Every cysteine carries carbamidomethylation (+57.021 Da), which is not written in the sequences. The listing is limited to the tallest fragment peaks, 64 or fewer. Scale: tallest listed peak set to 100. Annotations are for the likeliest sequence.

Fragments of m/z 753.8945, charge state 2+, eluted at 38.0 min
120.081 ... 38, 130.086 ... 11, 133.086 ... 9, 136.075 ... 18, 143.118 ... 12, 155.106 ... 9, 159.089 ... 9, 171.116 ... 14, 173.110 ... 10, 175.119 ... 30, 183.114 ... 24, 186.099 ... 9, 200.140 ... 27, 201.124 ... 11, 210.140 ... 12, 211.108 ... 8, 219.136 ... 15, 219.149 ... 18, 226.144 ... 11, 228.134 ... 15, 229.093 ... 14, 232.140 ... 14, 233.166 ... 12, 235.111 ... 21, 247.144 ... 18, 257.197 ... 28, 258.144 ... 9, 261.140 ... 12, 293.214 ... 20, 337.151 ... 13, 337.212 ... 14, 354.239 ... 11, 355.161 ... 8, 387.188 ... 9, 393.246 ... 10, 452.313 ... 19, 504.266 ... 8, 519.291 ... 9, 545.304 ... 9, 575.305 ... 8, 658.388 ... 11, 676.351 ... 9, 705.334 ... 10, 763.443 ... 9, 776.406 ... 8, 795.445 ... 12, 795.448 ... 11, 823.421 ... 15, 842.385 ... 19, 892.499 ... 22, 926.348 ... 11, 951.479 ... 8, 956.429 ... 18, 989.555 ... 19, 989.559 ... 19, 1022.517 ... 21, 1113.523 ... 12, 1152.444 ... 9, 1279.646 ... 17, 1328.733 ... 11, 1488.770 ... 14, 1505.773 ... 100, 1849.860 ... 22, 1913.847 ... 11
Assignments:
120.081  F immonium
200.140  a2+
1022.517  y9+
1279.646  y12+
228.134  b2+
823.421  y7+
130.086  y1-NH3+
258.144  y2-H2O+
387.188  y3-H2O+
676.351  y6+
951.479  y8+
355.161  b4-NH3+
504.266  y4+
575.305  y5+
211.108  b2-NH3+
Hits:
1) QVGSLAQFTAVEEK 99%
Modifications: none
Elemental formula: C66H107N17O23
Precursor error: +1.2 ppm
Backbone bonds with an ion: 7 of 13
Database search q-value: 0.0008
Source protein: Enoyl reductase (ER) domain-containing protein (LOC112285054, A0A2K1KCY1)

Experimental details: Protonema extracts; anti-GFP (GFP-Trap) immunoprecipitation of Citrine-tagged AARE; SDS-PAGE band excision or on-bead trypsin digestion, C18 StageTips; nanoLC-MS/MS on Orbitrap Q Exactive Plus; Mascot and MaxQuant label-free quantification. Conditions of this sample: organism: Physcomitrella patens. The digest was prepared with trypsin.